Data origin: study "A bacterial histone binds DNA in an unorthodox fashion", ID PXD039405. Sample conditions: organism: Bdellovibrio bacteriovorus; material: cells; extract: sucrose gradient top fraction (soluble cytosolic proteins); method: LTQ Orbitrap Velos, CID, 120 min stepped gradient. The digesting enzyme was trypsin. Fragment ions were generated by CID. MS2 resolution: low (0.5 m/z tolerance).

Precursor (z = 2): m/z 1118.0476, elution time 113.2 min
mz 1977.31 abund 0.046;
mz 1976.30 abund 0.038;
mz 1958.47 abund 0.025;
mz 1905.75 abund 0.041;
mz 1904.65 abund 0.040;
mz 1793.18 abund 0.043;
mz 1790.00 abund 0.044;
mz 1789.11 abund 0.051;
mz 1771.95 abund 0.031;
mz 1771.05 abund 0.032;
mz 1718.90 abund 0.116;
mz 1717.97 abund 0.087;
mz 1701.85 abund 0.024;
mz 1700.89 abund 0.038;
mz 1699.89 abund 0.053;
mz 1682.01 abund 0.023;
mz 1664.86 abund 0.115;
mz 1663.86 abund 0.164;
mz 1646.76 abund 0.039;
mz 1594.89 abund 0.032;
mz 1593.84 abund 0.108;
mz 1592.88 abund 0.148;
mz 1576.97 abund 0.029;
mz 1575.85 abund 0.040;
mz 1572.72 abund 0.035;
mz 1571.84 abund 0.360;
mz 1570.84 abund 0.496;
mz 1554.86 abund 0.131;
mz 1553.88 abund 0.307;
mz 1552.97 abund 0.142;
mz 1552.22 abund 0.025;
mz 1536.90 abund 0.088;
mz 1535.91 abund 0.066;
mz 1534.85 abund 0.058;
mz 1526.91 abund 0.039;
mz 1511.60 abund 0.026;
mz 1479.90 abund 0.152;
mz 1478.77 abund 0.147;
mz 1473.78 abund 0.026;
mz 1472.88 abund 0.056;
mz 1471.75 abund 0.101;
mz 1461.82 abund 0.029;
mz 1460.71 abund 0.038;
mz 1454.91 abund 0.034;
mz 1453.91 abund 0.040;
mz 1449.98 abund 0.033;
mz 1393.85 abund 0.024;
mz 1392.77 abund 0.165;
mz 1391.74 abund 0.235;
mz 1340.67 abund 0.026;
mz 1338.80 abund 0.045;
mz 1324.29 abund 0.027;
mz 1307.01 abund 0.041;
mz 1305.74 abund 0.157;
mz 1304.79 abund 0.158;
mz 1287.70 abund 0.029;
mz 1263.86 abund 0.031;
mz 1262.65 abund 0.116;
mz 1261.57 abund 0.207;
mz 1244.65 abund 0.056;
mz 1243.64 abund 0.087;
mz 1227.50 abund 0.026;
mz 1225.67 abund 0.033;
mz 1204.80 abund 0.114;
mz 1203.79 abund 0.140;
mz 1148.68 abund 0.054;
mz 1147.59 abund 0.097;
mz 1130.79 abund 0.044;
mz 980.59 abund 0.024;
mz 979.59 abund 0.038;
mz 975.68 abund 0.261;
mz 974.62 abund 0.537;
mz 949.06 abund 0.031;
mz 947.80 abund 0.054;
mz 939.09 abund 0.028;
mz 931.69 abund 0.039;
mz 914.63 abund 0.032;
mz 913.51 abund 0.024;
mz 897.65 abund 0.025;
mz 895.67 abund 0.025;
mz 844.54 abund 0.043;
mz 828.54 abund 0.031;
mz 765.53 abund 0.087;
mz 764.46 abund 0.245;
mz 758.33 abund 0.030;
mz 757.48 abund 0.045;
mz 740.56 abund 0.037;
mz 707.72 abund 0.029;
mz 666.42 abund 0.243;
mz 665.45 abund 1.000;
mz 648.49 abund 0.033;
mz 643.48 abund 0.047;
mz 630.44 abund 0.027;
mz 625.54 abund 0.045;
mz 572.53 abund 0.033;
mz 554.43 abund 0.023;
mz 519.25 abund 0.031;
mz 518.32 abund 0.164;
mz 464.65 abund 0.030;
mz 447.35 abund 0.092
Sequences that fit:
1. VLETEANSSTDNPLVFADANK (confidence 99%)
Bonds covered: 12 of 20
From protein: Histidine ammonia-lyase (B9G79_05545, A0A1Z3N6K1)
Position in protein: 303-323
Taxon: Bdellovibrio bacteriovorus
Annotation: 447.35 [y4], 518.32 [y5 +A], 665.45 [y6 +F], 764.46 [y7 +V], 974.62 [y9 +PL], 1203.79 [y11 +DN], 1304.79 [y12 +T], 1391.74 [y13 +S], 1478.77 [y14 +S], 1592.88 [y15 +N], 1663.86 [y16 +A], 643.48 [b6], 757.48 [b7 +N], 844.54 [b8 +S], 1147.59 [b11 +STD], 1261.57 [b12 +N], 1471.75 [b14 +PL], 1570.84 [b15 +V], 1717.97 [b16 +F], 1287.70 [y12-NH3], 1460.71 [y14-H2O], 1575.85 [y15-NH3], 1646.76 [y16-NH3], 554.43 [b5-H2O], 625.54 [b6-H2O], 913.51 [b9-H2O], 1243.64 [b12-H2O], 1340.67 [b13-H2O], 1553.88 [b15-NH3], 1699.89 [b16-H2O], 1771.05 [b17-H2O], 519.25 [y5+i], 666.42 [y6+i], 765.53 [y7+i], 975.68 [y9+i], 1148.68 [b11+i], 1204.80 [y11+i], 1262.65 [b12+i], 1305.74 [y12+i], 1392.77 [y13+i], 1472.88 [b14+i], 1479.90 [y14+i], 1554.86 [b15-NH3+i], 1571.84 [b15+i], 1576.97 [y15-NH3+i], 1593.84 [y15+i], 1664.86 [y16+i]